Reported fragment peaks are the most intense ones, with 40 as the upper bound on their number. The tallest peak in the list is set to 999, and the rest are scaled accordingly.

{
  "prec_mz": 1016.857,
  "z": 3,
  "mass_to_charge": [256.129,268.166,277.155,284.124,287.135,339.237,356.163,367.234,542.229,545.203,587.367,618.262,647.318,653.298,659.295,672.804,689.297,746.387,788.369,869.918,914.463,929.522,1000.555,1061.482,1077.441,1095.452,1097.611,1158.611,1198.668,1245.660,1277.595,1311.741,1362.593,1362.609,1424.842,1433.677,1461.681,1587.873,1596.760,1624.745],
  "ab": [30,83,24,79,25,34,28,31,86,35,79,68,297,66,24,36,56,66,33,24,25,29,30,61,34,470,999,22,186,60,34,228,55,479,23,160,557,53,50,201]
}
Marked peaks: 587.37 is y4, 929.52 is y7 +VQD, 1000.56 is y8 +A, 1097.61 is y9 +P, 1198.67 is y10 +T, 1311.74 is y11 +L, 256.13 is b2 +(+57.02)-TP, 545.20 is b4 +EC(+57.02), 1095.45 is b9, 653.30 is b11++ +PL, 1362.61 is b12 +G, 1461.68 is b13 +V, 1624.75 is b14 +Y, 1077.44 is b9-H2O, 672.80 is b12-H2O++, 1433.68 is a13, 268.17 is int PLG, 277.16 is int YL, 367.23 is int PLGV
Possible peptides: {"(+57.02)-TPEC(+57.02)PSHTQPLGVYLLTPAVQDLWLR": 0.65}
Measured neutral mass: 3047.549 Da

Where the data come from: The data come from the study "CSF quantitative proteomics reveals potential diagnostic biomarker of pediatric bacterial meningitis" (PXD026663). The sample derives from Homo sapiens. The sample: material: cerebrospinal fluid. Digested with trypsin. The spectra were recorded on Q Exactive. Fragment peaks have been charge-reduced to 1+ wherever their charge could be determined.